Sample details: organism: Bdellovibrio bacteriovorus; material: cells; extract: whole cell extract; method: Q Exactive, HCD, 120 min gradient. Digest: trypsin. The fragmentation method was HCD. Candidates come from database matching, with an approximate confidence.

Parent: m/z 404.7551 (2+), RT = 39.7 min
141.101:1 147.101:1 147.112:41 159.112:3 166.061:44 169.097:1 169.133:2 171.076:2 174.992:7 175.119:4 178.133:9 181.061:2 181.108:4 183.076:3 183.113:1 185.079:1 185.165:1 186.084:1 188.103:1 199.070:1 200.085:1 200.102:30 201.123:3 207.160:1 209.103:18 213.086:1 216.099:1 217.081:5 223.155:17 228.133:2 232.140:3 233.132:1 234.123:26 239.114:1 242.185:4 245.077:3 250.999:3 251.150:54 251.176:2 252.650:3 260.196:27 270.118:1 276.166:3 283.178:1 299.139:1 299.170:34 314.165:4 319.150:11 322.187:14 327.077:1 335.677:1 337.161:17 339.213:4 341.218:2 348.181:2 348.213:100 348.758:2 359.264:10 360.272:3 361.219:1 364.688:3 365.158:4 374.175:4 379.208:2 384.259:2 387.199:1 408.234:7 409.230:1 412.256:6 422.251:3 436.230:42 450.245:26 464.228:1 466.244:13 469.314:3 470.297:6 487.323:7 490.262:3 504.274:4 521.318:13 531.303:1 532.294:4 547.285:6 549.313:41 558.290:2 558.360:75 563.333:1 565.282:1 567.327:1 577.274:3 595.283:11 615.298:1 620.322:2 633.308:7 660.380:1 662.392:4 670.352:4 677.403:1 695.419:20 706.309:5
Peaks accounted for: 147.112 is y1 | 260.196 is y2 | 359.264 is y3 | 487.323 is y4 | 558.360 is y5 | 695.419 is y6 | 348.213 is y6^2+ | 251.150 is b2 | 322.187 is b3 | 450.245 is b4 | 549.313 is b5 | 662.392 is b6 | 242.185 is y2-H2O | 469.314 is y4-H2O | 470.297 is y4-NH3 | 531.303 is b5-H2O | 223.155 is a2 | 422.251 is a4 | 521.318 is a5 | 181.108 is internal HA-CO | 200.102 is internal AQ | 209.103 is internal HA | 228.133 is internal QV | 299.170 is internal AQV | 337.161 is internal HAQ | 341.218 is internal QVL | 412.256 is internal AQVL | 436.230 is internal HAQV
Top hit: IHAQVLK 0.99
Mods: none | Elemental formula: C37H65N11O9 | Backbone bonds with an ion: 6 of 6 | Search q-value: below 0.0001 | Species: Bdellovibrio bacteriovorus